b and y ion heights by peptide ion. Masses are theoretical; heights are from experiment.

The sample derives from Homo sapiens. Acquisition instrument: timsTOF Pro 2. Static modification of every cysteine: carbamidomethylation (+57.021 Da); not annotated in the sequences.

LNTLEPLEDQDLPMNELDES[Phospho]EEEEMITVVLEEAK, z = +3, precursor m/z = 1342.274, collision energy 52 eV
147.113:62% = y1
329.182:47% = b3
347.193:73% = y3
442.266:100% = b4
476.235:84% = y4
571.309:56% = b5
589.319:69% = y5
688.388:72% = y6
781.445:21% = b7
787.456:43% = y7
888.504:51% = y8
1001.588:9% = y9
1025.515:27% = b9
1030.437:22% = y17++
1086.979:27% = y18++
1132.628:20% = y10
1261.671:49% = y11
1268.600:22% = b11
1381.685:48% = b12
1390.713:27% = y12
1519.756:29% = y13
1622.688:39% = y27++
1648.799:20% = y14
1815.797:24% = y15
1852.863:46% = b16
1944.840:23% = y16
1965.947:36% = b17

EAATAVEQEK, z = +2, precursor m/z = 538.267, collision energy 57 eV
201.087:55% = b2
276.155:47% = y2
373.172:45% = b4
404.214:75% = y3
533.257:100% = y4
632.325:71% = y5
703.362:36% = y6
804.410:22% = y7
875.447:39% = y8
946.484:6% = y9

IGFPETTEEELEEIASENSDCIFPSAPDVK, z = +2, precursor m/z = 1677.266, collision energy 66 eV
458.261:100% = y4
529.298:68% = y5
544.277:35% = b5
713.383:58% = y7
860.451:45% = y8
1004.457:49% = b9
1133.500:49% = b10
1375.626:59% = b12
1449.668:78% = y13
1504.669:41% = b13
1578.710:65% = y14
1617.753:33% = b14
1665.742:29% = y15
1688.790:29% = b15
1736.780:54% = y16
1775.822:17% = b16
1849.864:30% = y17
1978.906:96% = y18

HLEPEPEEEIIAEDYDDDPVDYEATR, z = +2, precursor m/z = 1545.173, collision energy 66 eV
380.193:100% = b3
606.288:49% = b5
639.310:40% = y5
754.337:37% = y6
950.458:56% = y8
1065.485:29% = y9
1090.469:33% = b9
1180.512:37% = y10
1203.553:28% = b10
1387.674:52% = b12
1458.602:44% = y12
1631.744:47% = b14
1702.672:29% = y14
1773.709:27% = y15
1886.793:59% = y16
1999.877:37% = y17

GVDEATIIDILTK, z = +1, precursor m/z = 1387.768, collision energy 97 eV
248.160:73% = y2
272.124:65% = b3
361.245:38% = y3
401.167:57% = b4
472.204:46% = b5
474.329:36% = y4
573.251:87% = b6
589.356:34% = y5
686.336:100% = b7
702.440:37% = y6
799.420:7% = b8
815.524:7% = y7
914.447:11% = b9
916.571:9% = y8
987.608:7% = y9
1027.531:5% = b10
1116.651:4% = y10
1140.615:4% = b11
1231.678:7% = y11
1241.662:5% = b12

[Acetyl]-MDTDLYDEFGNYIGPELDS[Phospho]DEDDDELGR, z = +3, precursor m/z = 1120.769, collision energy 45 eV
174.058:100% = b1
175.119:80% = y1
232.140:56% = y2
289.085:28% = b2
295.151:35% = y5++
345.224:45% = y3
390.133:26% = b3
474.267:74% = y4
505.160:50% = b4
589.294:18% = y5
618.244:93% = b5
673.225:43% = y11++
704.321:82% = y6
781.307:13% = b6
819.348:28% = y7
842.815:27% = y14++
871.325:41% = y15++
896.334:23% = b7
927.867:54% = y16++
948.391:25% = y8
1009.399:15% = y17++
1025.377:10% = b8
1063.417:26% = y9
1229.467:23% = b10
1230.416:21% = y10
1343.510:32% = b11
1345.443:17% = y11
1458.527:11% = y12
1506.573:18% = b12
1587.569:25% = y13
1684.622:22% = y14
1741.644:37% = y15
1854.728:12% = y16

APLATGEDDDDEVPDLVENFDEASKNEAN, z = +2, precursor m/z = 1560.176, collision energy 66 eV
133.061:79% = y1
169.097:17% = b2
282.181:78% = b3
353.218:30% = b4
447.183:74% = y4
454.266:41% = b5
511.287:55% = b6
575.278:100% = y5
640.330:39% = b7
662.310:86% = y6
733.348:56% = y7
755.357:28% = b8
862.390:74% = y8
870.384:43% = b9
977.417:29% = y9
985.411:33% = b10
1100.438:73% = b11
1124.485:82% = y10
1229.480:73% = b12
1238.528:35% = y11
1328.549:66% = b13
1367.571:92% = y12
1425.602:22% = b14
1466.639:40% = y13
1540.629:47% = b15
1579.724:8% = y14
1653.713:39% = b16
1694.750:16% = y15
1752.781:33% = b17
1791.803:57% = y16
1890.872:16% = y17

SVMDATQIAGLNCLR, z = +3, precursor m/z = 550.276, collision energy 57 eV
175.119:33% = y1
187.108:46% = b2
288.203:60% = y2
318.148:32% = b3
338.184:28% = y5++
433.175:37% = b4
448.234:44% = y3
504.212:26% = b5
562.277:18% = y4
573.308:26% = y10++
675.361:39% = y5
732.382:100% = y6
733.319:42% = b7
803.419:92% = y7
916.503:40% = y8
1044.562:28% = y9

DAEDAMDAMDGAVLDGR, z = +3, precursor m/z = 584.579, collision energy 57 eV
175.119:25% = y1
187.071:29% = b2
232.140:97% = y2
280.164:22% = y5++
316.114:56% = b3
347.167:19% = y3
431.141:26% = b4
460.251:100% = y4
467.227:16% = y9++
502.178:50% = b5
559.320:64% = y5
630.357:22% = y6
633.218:10% = b6
687.378:94% = y7
748.245:8% = b7
802.405:43% = y8
819.283:6% = b8
933.446:15% = y9
1004.483:5% = y10
1119.510:16% = y11
1250.550:10% = y12

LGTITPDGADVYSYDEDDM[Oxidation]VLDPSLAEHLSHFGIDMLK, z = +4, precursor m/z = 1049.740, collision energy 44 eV
147.113:43% = y1
171.113:63% = b2
272.160:21% = b3
310.178:10% = y5++
391.237:40% = y3
486.292:64% = b5
506.264:70% = y4
524.268:48% = y9++
619.348:44% = y5
649.340:64% = y11++
676.370:49% = y6
713.861:79% = y12++
823.438:59% = y7
826.430:35% = b9
897.964:56% = y16++
941.457:43% = b10
960.497:22% = y8
1012.019:63% = y18++
1047.529:100% = y9
1061.554:57% = y19++
1135.071:52% = y20++
1160.613:27% = y10
1203.589:40% = b12
1290.621:48% = b13
1297.672:53% = y11
1426.715:9% = y12
1497.752:38% = y13
1610.836:35% = y14
1628.247:35% = y28++
1697.754:10% = b16
1697.868:37% = y15
1794.921:27% = y16
1909.948:9% = y17

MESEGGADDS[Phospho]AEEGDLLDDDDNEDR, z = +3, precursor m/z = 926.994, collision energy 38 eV
175.119:100% = y1
261.090:39% = b2
290.146:13% = y2
348.122:25% = b3
419.188:16% = y3
477.165:24% = b4
497.173:10% = y8++
533.231:72% = y4
534.186:24% = b5
591.208:17% = b6
648.258:48% = y5
662.245:15% = b7
763.285:72% = y6
777.272:18% = b8
878.312:58% = y7
892.299:24% = b9
944.342:13% = y16++
993.339:70% = y8
1059.369:16% = y18++
1106.423:73% = y9
1123.398:16% = y20++
1130.334:23% = b11
1216.430:16% = y22++
1219.507:36% = y10
1259.377:10% = b12
1334.534:13% = y11
1388.420:15% = b13
1391.556:14% = y12
1445.441:18% = b14
1520.598:15% = y13
1560.468:3% = b15
1649.641:8% = y14
1673.552:8% = b16